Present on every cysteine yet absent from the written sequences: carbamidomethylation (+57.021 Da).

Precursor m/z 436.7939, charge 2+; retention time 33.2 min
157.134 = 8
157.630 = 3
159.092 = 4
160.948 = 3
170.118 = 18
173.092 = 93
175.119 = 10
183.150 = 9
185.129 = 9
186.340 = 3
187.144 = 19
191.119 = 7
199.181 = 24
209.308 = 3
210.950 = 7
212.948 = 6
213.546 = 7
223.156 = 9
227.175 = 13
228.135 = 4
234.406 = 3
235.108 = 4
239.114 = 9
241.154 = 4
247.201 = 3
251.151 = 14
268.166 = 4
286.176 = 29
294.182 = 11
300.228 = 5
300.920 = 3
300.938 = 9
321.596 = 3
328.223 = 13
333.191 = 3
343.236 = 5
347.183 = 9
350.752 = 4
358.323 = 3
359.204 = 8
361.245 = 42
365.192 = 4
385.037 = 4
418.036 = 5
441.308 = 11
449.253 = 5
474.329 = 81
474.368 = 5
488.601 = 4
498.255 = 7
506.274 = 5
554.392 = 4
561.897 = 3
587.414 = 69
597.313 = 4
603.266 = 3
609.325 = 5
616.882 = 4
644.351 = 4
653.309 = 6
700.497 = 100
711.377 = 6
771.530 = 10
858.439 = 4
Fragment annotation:
- y6, 700.497
- b2, 173.092
- y4, 474.329
- y5, 587.414
- y3, 361.245
- b3, 286.176
- internal LL-CO, 199.181
- internal LLT, 328.223
- internal LL, 227.175
- internal LLLT, 441.308
- y7, 771.530
- internal AL, 185.129
- internal AL-CO, 157.134
- y3-H2O, 343.236
- b3-H2O, 268.166
- y6²⁺, 350.752
Rank 1: TALLLLTK
Probability: 95%
Alternatives: none
Molecular formula: C41H77N9O11
Precursor mass error: -1.2 ppm
Bond coverage: 5 of 7
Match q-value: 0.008
Precursor neutral mass: 871.573 Da

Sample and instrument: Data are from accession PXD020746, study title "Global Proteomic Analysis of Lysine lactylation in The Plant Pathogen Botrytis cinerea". Sample conditions: organism: Botrytis cinerea; strain: B05.10; material: mycelium; genotype: wild type; medium: YEPD; extract: anti-lactyllysine enriched tryptic peptides. The proteins had been digested by trypsin. Which instrument and fragmentation? Q Exactive HF and HCD.